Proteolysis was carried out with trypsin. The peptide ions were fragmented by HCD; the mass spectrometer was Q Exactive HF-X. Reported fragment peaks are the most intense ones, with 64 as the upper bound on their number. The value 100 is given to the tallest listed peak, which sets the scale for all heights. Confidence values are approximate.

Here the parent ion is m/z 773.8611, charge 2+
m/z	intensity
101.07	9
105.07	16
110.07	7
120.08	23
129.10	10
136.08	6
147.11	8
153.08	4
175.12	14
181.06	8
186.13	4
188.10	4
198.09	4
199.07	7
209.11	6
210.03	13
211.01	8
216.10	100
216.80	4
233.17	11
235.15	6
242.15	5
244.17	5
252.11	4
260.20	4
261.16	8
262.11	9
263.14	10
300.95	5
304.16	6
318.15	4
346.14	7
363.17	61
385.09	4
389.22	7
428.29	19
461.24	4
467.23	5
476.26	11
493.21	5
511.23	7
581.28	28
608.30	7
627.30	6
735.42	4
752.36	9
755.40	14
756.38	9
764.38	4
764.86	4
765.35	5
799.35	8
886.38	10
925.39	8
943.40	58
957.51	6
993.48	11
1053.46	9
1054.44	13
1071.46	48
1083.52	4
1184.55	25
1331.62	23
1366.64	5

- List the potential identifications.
  SQFLQGSW[Dioxidation]NYER
Posterior probability: 90%

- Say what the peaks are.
  101.07 (immonium Q), 120.08 (immonium F), 136.08 (immonium Y), 175.12 (y1), 188.10 (a2), 198.09 (b2-H2O), 199.07 (b2-NH3), 216.10 (b2), 233.17 (internal-FL-CO), 242.15 (internal-LQ), 261.16 (internal-FL), 304.16 (y2), 346.14 (b3-NH3), 363.17 (b3), 389.22 (internal-QFL), 467.23 (y3), 476.26 (b4), 581.28 (y4), 799.35 (y5), 886.38 (y6), 925.39 (y7-H2O), 943.40 (y7), 1053.46 (y8-H2O), 1054.44 (y8-NH3), 1071.46 (y8), 1184.55 (y9), 1331.62 (y10)